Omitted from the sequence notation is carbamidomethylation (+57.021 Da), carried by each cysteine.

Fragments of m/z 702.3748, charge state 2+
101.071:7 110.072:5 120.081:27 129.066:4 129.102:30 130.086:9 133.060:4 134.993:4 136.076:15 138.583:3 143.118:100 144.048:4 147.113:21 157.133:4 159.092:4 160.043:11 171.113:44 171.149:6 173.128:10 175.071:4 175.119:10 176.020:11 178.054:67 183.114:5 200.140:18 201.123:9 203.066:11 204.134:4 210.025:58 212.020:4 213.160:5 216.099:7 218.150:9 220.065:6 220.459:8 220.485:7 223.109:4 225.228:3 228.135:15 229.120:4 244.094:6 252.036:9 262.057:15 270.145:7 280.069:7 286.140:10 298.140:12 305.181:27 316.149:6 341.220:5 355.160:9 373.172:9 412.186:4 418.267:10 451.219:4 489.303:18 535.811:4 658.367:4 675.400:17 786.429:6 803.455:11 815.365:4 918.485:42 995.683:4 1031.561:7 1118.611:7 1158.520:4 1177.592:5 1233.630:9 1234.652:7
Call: GIDSLDQSVALSAK [99%]
Modified residues: none
Theoretical neutral mass: 1402.7304 Da
Explained intensity: 56%
Backbone bonds with an ion: 11 of 13
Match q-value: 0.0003
Precursor neutral mass: 1402.735 Da
Stretches of unproven order: G1-I2, S8-V9
Interpreted peaks: 101.07 [imm Q], 129.10 [y1-18], 130.09 [y1-17], 143.12 [a2], 147.11 [y1], 171.11 [b2], 175.07 [int(DS-28)], 200.14 [y2-18], 201.12 [y2-17], 203.07 [int(DS)], 216.10 [int(QS)], 218.15 [y2], 229.12 [int(ID)], 244.09 [int(DQ)], 286.14 [b3], 298.14 [int(IDS-18)], 305.18 [y3], 316.15 [int(IDS)], 355.16 [b4-18], 373.17 [b4], 418.27 [y4], 489.30 [y5], 658.37 [y7-17], 675.40 [y7], 786.43 [y8-17], 803.46 [y8], 918.49 [y9], 1031.56 [y10], 1118.61 [y11], 1233.63 [y12]

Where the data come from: The proteins had been digested by trypsin. Instrument of acquisition: Orbitrap Fusion. Where isotope peaks gave a fragment's charge, it was converted to its singly charged m/z.